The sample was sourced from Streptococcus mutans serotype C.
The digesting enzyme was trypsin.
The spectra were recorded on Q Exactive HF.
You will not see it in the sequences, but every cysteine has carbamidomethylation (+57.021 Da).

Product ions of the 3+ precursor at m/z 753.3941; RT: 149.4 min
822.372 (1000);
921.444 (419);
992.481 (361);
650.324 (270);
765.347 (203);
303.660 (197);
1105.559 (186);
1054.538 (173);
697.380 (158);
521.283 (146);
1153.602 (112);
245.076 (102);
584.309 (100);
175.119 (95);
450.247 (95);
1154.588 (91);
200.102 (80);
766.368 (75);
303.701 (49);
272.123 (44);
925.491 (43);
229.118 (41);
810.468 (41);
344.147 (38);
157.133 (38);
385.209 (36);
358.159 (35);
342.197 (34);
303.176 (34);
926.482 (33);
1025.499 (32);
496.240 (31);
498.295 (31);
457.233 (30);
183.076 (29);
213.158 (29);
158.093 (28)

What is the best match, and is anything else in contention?
AQGDVLILDEVLAVGDEAFQR (99%)

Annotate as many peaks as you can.
y1-NH3 = 158.093; y1 = 175.119; b2-NH3 = 183.076; b2 = 200.102; int VL = 213.158; int LD = 229.118; int DE = 245.076; int GDV = 272.123; y2 = 303.176; int DEV = 344.147; int LDE = 358.159; int GDVL = 385.209; y3 = 450.247; y4 = 521.283; b6 = 584.309; y5 = 650.324; b7 = 697.380; y6 = 765.347; b8 = 810.468; y7 = 822.372; y8 = 921.444; b9 = 925.491; y9 = 992.481; b10 = 1054.538; y10 = 1105.559; b11 = 1153.602

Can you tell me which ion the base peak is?
m/z 822.372: y7, the last 7 residues (GDEAFQR), charge 1+.

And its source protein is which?
ABC transporter ATP-binding protein (rgpDc, O82876), residues 168 to 188.

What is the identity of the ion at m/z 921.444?
Peak at m/z 921.444, assigned y8: the last 8 residues (VGDEAFQR), charge 1+.

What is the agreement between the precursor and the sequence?
The m/z should be 753.3936 in theory, so the error is +0.6 ppm.